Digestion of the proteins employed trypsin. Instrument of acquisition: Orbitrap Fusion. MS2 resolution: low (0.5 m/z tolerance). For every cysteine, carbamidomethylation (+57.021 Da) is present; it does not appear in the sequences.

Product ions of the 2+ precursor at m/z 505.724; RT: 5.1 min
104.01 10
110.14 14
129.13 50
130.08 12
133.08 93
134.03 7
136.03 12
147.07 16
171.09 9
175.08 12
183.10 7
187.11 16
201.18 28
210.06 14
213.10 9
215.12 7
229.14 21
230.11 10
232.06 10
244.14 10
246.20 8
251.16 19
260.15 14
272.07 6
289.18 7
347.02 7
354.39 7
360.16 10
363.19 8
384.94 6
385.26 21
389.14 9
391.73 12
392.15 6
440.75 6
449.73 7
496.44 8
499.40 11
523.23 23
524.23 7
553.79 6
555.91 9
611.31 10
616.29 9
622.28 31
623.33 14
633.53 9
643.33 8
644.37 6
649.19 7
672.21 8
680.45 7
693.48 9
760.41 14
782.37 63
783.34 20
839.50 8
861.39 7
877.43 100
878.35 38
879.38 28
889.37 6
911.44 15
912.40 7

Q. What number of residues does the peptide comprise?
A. Peptide length = 8 residues.

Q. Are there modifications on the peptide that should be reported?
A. No reportable modification.

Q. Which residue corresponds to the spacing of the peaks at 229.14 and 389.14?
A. The residue mass of cysteine (C) with carbamidomethylation is 160.03, which matches the gap of 160.00.

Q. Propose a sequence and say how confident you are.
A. VECVCSTR (99%)

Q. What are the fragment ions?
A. 175.08 -> y(1) +R, 363.19 -> y(3) +ST, 523.23 -> y(4) +C, 622.28 -> y(5) +V, 782.37 -> y(6) +C, 391.73 -> y(6)^2, 911.44 -> y(7) +E, 229.14 -> b(2) +VE, 389.14 -> b(3) +C, 201.18 -> a(2), 524.23 -> y(4)+i, 623.33 -> y(5)+i, 783.34 -> y(6)+i, 912.40 -> y(7)+i

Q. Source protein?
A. Exosome complex component Csl4 (csl4, A9A5Y4), residues 93 to 100.

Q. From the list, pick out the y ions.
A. y1, y3, y4, y5, y6 and y7.

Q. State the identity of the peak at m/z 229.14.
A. The peak at m/z 229.14 comes from b(2), that is, the first 2 residues (VE), charge 1+.

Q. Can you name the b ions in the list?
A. b2 and b3.